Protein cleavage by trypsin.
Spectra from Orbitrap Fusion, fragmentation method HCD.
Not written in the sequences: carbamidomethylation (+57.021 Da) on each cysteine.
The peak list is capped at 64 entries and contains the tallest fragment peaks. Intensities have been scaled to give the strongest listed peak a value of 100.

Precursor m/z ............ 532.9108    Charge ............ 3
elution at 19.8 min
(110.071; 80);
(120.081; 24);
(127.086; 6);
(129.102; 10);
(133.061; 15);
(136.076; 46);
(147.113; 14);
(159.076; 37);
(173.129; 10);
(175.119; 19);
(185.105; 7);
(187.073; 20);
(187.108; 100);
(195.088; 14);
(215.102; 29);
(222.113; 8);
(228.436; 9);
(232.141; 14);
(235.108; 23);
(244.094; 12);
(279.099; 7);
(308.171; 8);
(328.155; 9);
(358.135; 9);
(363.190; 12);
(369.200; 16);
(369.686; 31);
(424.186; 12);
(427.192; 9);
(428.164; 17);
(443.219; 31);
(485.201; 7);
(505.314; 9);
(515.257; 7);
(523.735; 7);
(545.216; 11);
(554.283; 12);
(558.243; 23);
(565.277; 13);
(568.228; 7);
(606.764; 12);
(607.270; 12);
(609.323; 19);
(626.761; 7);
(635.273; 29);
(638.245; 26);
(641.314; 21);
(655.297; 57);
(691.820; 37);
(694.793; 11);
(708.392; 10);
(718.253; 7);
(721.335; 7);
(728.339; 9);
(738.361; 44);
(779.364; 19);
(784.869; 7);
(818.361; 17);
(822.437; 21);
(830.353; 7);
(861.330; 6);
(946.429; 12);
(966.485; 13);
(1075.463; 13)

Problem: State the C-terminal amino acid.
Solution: Arginine, R.

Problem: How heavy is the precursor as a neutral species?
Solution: It comes to 1595.711 Da, via (m/z − 1.00728) × 3.

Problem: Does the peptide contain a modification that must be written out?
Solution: None.

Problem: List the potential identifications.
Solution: DVLGHEQYPDHMR [0.99]

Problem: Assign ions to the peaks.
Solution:
imm(H): 110.071
imm(Y): 136.076
y1: 175.119
a2: 187.108
int GH: 195.088
b2: 215.102
y3++: 222.113
int LGH: 308.171
y5++: 328.155
y3: 443.219
y4: 558.243
y9++: 606.764
y9++ M+1: 607.270
y10-NH3++: 626.761
y10++: 635.273
y5: 655.297
y11++: 691.820
b7: 779.364
y6: 818.361
y7: 946.429
y8: 1075.463
Apparently also in the isolation window: DASFHCAAHYDLPSGQHGR (4+), giving b2 187.073, y2 232.141, y3 369.200, y5 554.283, y6 641.314, y7 738.361